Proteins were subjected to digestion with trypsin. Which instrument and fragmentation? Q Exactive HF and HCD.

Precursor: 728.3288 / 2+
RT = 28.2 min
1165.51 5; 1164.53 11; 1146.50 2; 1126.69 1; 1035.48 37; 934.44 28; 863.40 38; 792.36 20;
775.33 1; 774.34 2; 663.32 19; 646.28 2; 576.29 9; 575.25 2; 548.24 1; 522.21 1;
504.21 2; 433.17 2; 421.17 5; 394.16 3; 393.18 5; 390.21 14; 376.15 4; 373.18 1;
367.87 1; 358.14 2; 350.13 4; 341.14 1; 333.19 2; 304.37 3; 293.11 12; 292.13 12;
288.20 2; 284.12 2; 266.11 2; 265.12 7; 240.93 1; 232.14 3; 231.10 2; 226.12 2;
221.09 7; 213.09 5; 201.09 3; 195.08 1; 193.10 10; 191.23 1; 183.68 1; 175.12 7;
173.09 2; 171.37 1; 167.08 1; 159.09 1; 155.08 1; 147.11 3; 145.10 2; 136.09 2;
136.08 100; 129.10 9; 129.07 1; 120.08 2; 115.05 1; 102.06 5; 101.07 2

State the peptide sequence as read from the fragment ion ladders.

Precursor m/z 728.3288 at 2+ works out to 1454.643 Da neutral mass.

y series, C-terminal residue first, counted from water plus a proton (19.018):
y1 175.12: +156.10 = R
y2 232.14: +57.02 = G
y3 333.19: +101.05 = T
y4 390.21: +57.02 = G
y5 576.29: +186.08 = W
y6 663.32: +87.03 = S
y7 792.36: +129.04 = E
y8 863.40: +71.04 = A
y9 934.44: +71.04 = A
y10 1035.48: +101.04 = T
y11 1164.53: +129.05 = E
What remains between the final y ion and the whole peptide (MH+)? 291.12 = a gap that may be Q + Y (this step gives no order)

Reading the b ions from the N-terminus, with a proton (1.007) as the start:
b(n) 129.07: +128.06 = a gap that may be Q, or A + G (this step gives no order)
b(n) 292.13: +163.06 = Y
b(n) 421.17: +129.04 = E
b(n) 522.21: +101.04 = T

The steps fix {128.06}YETAAESWGTGR, where a mass stands for residues that they leave open.

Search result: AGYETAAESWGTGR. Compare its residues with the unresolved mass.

128.06 = AG (calculated 128.059)
Calculated mass 1454.643 Da; observed 1454.643 Da.

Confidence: confident, 99%
Fragment assignments: y1 175.12; y2 232.14; y3 333.19; y4 390.21; y5 576.29; y6 663.32; y7 792.36; y8 863.40; y9 934.44; y10 1035.48; y11 1164.53; b2 129.07; b3 292.13; b4 421.17; b5 522.21; y4-NH3 373.18; y7-H2O 774.34; y11-H2O 1146.50; b5-H2O 504.21; b6-H2O 575.25; b7-H2O 646.28; a2 101.07; a4 393.18; int(TA-CO) 145.10; int(TA-H2O) 155.08; int(TA) 173.09; int(GY-CO) 193.10; int(AE) 201.09; int(ET-H2O) 213.09; int(GY) 221.09; int(ET) 231.10; int(YE-CO) 265.12; int(YE) 293.11; int(GYE) 350.13; int(YET) 394.16; imm E 102.06; imm Y 136.08; imm W 159.09